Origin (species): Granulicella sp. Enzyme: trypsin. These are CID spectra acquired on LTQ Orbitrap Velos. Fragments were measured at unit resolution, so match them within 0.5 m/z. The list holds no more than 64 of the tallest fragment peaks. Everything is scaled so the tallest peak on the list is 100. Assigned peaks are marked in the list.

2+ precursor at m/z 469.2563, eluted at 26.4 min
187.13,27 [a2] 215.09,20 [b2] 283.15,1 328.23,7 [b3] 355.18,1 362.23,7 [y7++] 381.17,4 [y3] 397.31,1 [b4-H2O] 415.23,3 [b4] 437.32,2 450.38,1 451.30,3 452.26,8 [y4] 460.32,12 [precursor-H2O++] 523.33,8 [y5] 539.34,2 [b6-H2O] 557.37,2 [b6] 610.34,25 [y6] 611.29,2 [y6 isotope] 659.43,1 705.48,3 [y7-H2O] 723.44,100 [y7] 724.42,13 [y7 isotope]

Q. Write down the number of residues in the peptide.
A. 9 residues in total.

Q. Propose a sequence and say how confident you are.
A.
* TILSAASM[Oxidation]K (0.99)